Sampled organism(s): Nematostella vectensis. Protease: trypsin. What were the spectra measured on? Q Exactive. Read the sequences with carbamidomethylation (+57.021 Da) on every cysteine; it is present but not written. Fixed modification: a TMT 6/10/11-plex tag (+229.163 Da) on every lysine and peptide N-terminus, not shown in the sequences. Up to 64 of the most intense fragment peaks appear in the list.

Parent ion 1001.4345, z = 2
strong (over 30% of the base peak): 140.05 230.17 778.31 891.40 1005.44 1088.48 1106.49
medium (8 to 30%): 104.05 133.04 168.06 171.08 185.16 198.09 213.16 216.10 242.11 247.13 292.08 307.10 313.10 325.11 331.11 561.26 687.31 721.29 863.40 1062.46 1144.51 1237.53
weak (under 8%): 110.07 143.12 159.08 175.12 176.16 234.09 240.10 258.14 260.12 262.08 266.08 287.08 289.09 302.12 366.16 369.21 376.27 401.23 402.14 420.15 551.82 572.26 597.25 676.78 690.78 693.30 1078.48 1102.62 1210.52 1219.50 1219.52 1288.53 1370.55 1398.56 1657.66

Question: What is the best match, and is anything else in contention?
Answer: GGGCCGLNTMCTSAVID [confident]

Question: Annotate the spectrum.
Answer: M immonium at 104.05, C(cam) immonium at 133.04, SA internal at 159.08, VI-CO internal at 185.16, NT-H2O internal at 198.09, VI internal at 213.16, NT internal at 216.10, whole tag at 230.17, CT-CO internal at 234.09, TSA-H2O internal at 242.11, y2 at 247.13, SAV internal at 258.14, TSA internal at 260.12, CT internal at 262.08, MC internal at 292.08, b3 at 401.23, CTSA internal at 420.15, b4 at 561.26, a5 at 693.30, b5 at 721.29, b6 at 778.31, a7 at 863.40, b7 at 891.40, b8 at 1005.44, b9-H2O at 1088.48, b9 at 1106.49, b10-H2O at 1219.52, b10 at 1237.53